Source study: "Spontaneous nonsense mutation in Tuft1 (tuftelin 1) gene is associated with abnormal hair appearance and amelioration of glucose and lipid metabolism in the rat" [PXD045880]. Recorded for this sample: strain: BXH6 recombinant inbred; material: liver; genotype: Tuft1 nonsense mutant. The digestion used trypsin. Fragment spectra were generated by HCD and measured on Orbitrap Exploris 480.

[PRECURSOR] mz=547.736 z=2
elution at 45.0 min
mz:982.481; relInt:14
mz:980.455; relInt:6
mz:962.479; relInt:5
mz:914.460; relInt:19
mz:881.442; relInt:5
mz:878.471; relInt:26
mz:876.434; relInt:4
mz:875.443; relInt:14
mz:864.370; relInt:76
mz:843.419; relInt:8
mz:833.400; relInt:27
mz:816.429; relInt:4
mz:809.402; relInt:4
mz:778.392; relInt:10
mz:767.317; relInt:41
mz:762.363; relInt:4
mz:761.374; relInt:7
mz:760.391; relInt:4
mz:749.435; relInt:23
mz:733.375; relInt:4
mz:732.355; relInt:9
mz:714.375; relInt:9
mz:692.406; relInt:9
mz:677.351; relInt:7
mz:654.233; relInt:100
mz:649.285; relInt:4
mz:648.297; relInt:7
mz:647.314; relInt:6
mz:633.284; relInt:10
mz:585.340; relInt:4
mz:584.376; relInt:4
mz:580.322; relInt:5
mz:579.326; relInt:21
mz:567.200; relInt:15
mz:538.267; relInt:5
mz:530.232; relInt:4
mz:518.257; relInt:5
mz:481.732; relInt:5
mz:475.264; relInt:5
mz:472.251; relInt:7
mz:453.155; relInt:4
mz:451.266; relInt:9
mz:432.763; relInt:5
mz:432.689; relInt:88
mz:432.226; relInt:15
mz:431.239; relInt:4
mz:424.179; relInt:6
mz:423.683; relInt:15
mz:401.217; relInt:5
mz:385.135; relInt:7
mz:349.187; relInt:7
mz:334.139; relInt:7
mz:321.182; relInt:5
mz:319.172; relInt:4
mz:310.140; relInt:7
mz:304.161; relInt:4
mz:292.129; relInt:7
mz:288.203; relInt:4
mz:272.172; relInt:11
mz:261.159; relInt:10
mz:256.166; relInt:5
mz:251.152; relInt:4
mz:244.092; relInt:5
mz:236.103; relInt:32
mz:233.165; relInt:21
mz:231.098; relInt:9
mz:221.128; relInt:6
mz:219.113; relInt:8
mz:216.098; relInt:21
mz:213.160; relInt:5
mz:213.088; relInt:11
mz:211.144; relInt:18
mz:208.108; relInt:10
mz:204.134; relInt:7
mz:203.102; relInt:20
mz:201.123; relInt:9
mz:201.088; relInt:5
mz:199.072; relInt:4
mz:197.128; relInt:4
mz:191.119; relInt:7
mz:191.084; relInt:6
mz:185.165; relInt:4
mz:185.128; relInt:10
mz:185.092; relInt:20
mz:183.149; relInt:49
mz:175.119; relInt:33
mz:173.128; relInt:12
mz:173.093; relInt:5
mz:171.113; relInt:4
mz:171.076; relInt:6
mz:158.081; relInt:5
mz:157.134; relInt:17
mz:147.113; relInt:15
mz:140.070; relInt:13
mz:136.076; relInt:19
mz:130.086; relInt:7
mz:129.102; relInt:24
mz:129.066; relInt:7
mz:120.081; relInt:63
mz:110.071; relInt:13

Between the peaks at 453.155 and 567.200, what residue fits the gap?
The gap is 114.045, which matches asparagine (N), residue mass 114.043.

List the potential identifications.
* ETPLSNC[Methylthio]ER	0.99

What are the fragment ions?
{"175.119": "y1", "203.102": "a2", "213.088": "b2-H2O", "231.098": "b2", "304.161": "y2", "310.140": "b3-H2O", "423.683": "y7-H2O++", "424.179": "y7-NH3++", "432.689": "y7++", "453.155": "y3", "567.200": "y4", "654.233": "y5", "767.317": "y6", "864.370": "y7"}

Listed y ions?
y1, y2, y3, y4, y5, y6 and y7.

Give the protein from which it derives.
Exosome complex component RRP45 (Exosc9, Q4QR75), residues 3 to 11.

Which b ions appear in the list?
b2.

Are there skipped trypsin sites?
No missed cleavages.